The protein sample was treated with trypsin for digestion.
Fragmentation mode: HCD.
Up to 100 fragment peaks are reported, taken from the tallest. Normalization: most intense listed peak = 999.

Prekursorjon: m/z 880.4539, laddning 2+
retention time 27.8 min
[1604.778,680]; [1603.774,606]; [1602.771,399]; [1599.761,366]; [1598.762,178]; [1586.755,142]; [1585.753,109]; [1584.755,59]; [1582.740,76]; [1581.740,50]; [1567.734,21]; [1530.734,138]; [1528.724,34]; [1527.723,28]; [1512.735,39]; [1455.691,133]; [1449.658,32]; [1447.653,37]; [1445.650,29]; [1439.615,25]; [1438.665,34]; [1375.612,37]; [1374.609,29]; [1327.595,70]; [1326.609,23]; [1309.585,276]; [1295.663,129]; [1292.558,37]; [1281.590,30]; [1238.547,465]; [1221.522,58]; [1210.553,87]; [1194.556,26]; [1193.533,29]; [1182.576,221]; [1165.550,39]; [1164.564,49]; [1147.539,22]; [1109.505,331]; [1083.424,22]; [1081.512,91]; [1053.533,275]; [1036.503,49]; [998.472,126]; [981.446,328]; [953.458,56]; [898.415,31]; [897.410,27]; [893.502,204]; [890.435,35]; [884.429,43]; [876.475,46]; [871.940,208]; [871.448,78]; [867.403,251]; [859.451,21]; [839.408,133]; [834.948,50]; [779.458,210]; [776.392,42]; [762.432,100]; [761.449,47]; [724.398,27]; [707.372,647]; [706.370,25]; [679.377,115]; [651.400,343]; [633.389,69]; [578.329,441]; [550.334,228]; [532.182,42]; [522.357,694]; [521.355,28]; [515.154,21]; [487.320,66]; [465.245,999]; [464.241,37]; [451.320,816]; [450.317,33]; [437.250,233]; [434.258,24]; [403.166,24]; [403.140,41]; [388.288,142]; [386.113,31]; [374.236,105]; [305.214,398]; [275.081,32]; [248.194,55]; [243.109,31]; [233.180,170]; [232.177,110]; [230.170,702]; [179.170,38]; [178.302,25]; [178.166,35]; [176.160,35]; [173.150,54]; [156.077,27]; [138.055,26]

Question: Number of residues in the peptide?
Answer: Length: 9 residues.

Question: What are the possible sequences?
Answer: [TMTpro]-C[Carbamidomethyl]IEC[Carbamidomethyl]NQEAK[TMTpro]
Match confidence: 99%
Close rivals: n/a

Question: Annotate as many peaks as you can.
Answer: int. NQ at 243.109 | int. C[Carbamidomethyl]N at 275.081 | tag ion at 305.214 | int. C[Carbamidomethyl]NQ at 403.140 | int. IEC[Carbamidomethyl] at 403.166 | a1 at 437.250 | y1 at 451.320 | b1 at 465.245 | y2 at 522.357 | int. EC[Carbamidomethyl]NQ at 532.182 | a2 at 550.334 | b2 at 578.329 | y3-H2O at 633.389 | y3 at 651.400 | a3 at 679.377 | b3 at 707.372 | y4-H2O at 761.449 | y4-NH3 at 762.432 | y4 at 779.458 | a4 at 839.408 | b4 at 867.403 | parent-H2O^2+ at 871.448 | parent-NH3^2+ at 871.940 | y5-NH3 at 876.475 | y5 at 893.502 | a5 at 953.458 | b5 at 981.446 | y6-NH3 at 1036.503 | y6 at 1053.533 | a6 at 1081.512 | b6 at 1109.505 | y7-H2O at 1164.564 | y7-NH3 at 1165.550 | y7 at 1182.576 | a7 at 1210.553 | b7-NH3 at 1221.522 | b7 at 1238.547 | a8 at 1281.590 | b8-NH3 at 1292.558 | y8 at 1295.663 | b8 at 1309.585